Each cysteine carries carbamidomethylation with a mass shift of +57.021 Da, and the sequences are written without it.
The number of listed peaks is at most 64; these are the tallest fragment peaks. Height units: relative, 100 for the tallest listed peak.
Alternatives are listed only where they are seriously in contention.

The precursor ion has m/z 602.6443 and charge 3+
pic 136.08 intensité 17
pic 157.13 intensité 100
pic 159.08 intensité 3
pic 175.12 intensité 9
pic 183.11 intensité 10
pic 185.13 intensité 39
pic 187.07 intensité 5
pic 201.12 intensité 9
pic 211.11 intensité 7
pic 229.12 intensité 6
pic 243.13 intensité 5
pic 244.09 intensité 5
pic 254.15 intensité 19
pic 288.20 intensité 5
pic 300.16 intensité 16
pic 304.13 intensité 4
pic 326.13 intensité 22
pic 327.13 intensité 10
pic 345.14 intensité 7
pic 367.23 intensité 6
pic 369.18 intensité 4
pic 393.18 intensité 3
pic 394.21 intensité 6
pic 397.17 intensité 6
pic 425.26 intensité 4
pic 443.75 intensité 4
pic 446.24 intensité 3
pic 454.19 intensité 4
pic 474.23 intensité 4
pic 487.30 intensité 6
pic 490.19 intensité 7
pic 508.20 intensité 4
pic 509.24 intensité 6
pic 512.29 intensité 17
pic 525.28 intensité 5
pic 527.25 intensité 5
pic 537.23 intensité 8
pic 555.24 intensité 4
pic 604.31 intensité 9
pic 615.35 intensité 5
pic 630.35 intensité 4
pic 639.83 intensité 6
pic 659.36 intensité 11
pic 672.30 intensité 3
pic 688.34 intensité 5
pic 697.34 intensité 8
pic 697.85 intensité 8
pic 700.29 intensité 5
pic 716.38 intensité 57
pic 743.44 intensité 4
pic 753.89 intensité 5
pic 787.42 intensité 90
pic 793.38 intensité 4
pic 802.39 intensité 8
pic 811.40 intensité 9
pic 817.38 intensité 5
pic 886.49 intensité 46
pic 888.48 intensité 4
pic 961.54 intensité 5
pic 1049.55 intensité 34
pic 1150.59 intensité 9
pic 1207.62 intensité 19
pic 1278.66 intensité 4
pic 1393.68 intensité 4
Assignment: ALS[+27.9949]IDAGTYVAGFSHLR
Confidence: high, 90%
Modifications: formylation on S3; Error: +0.2 ppm; Explained intensity: 77%; Cleavages seen: 15 of 16; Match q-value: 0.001; Residues whose order the peaks leave open: A1-L2
Ions assigned: 136.08 Imm-Y, 157.13 a2, 159.08 internal GT, 175.12 y1, 185.13 b2, 187.07 internal DA, 201.12 internal LS[+27.9949]-CO, 211.11 internal LS[+27.9949]-H2O, 229.12 internal LS[+27.9949], 244.09 internal DAG, 288.20 y2, 300.16 b3, 345.14 internal DAGT, 393.18 internal AGTY, 394.21 y7²⁺, 425.26 y3, 443.75 y8²⁺, 512.29 y4, 525.28 y9²⁺, 604.31 y11²⁺, 639.83 y12²⁺, 659.36 y5, 688.34 y13-H2O²⁺, 697.34 y13²⁺, 697.85 y13²⁺ 13C, 716.38 y6, 753.89 y14²⁺, 787.42 y7, 802.39 y15-H2O²⁺, 811.40 y15²⁺, 886.49 y8, 1049.55 y9, 1150.59 y10, 1207.62 y11, 1278.66 y12, 1393.68 y13

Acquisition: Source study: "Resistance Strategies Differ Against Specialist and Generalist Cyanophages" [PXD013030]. Sample conditions: organism: Synechococcus; treatment: uninfected. Peptides were generated by digestion with trypsin. MS/MS on Q Exactive, fragmentation by HCD.